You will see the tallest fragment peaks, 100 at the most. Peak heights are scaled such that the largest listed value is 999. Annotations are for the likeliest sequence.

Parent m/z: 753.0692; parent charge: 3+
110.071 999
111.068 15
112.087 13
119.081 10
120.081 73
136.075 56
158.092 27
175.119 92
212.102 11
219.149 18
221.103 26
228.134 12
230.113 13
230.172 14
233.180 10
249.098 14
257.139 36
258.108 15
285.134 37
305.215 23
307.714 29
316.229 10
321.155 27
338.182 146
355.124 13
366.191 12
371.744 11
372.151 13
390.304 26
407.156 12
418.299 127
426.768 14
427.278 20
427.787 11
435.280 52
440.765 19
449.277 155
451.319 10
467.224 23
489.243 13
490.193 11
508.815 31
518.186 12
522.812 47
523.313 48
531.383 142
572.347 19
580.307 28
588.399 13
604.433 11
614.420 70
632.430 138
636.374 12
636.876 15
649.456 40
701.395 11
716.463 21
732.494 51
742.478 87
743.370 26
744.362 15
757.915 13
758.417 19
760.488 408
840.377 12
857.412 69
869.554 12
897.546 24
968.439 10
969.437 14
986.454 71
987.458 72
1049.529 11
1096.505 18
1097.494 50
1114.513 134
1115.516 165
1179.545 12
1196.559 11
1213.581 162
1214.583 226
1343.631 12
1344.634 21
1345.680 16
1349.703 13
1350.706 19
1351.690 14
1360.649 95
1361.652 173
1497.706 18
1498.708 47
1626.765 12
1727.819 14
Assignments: 175.119 = y1 +R | 338.182 = y2 +Y | 467.224 = y3 +E | 580.307 = y4 +L | 743.370 = y5 +Y | 857.412 = y6 +N | 986.454 = y7 +E | 1114.513 = y8 +Q | 1213.581 = y9 +V | 1360.649 = y10 +F | 1497.706 = y11 +H | 418.299 = b1 +[+304.2071]-L | 531.383 = b2 +L | 632.430 = b3 +T | 760.488 = b4 +Q | 897.546 = b5 +H | 449.277 = b5²⁺ | 522.812 = b6²⁺ +F | 572.347 = b7²⁺ +V | 636.374 = b8²⁺ +Q | 757.915 = b10²⁺ +EN | 158.092 = y1-NH3 | 321.155 = y2-NH3 | 968.439 = y7-H2O | 969.437 = y7-NH3 | 1096.505 = y8-H2O | 1097.494 = y8-NH3 | 1196.559 = y9-NH3 | 1343.631 = y10-NH3 | 614.420 = b3-H2O | 742.478 = b4-H2O | 440.765 = b5-NH3²⁺ | 390.304 = a1 | 604.433 = a3 | 732.494 = a4 | 869.554 = a5 | 212.102 = int. TQ-H2O | 228.134 = int. VQ | 230.113 = int. TQ | 257.139 = int. HF-CO | 258.108 = int. QE | 285.134 = int. HF | 372.151 = int. QEN | 407.156 = int. ENY | 110.071 = imm. H | 112.087 = imm. R-NH3 | 120.081 = imm. F | 136.075 = imm. Y | 305.215 = intact tag | 523.313 = b6²⁺ M+1 | 636.876 = b8²⁺ M+1 | 758.417 = b10²⁺ M+1 | 987.458 = y7 M+1 | 1115.516 = y8 M+1 | 1214.583 = y9 M+1
Peptide candidates:
* [+304.2071]-LLTQHFVQENYLEYR: secure
Modified residues: a TMTpro tag on the N-terminus | Calculated mass: 2256.1864 Da | Error: -0.3 ppm | Explained intensity: 84% | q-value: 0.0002 | Protein match: Melanoma-associated antigen 3 (MAGEA3, P43357) | Neutral mass: 2256.186 Da | Residues the ladder does not order: none

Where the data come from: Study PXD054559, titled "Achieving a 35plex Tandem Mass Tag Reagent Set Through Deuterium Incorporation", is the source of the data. The sample originates from Homo sapiens. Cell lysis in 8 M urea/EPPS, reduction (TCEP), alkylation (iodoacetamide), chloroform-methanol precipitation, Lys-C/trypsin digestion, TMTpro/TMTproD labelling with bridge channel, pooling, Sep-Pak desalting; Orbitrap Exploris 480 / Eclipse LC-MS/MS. The sample: material: cells. Digest: trypsin. The peptide ions were fragmented by HCD.